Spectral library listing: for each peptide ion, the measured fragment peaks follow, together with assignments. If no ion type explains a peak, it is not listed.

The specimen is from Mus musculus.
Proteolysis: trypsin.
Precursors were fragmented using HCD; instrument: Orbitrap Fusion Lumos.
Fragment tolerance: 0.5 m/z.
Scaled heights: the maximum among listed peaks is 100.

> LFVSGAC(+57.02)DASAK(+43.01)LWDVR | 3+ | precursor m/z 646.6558
BEGIN PEAKS
120.26   23 <immonium F>
159.18   11 <immonium W>
175.23   15 <y1>
233.46   86 <a2>
261.34   61 <b2>
274.52   63 <y2>
360.43   17 <b3>
389.28   26 <y3>
390.23   7 <y3 isotope>
426.10   12 <b8^2>
447.38   11 <b4>
466.05   8 <y7^2>
504.71   9 <b10^2>
509.57   9 <y8^2>
547.38   20 <a6>
575.41   100 <y4 or b6>
625.77   9 <b12^2>
641.08   11 <parent-H2O^3>
688.49   74 <y5>
689.61   12 <y5 isotope>
END PEAKS
Match confidence: 90%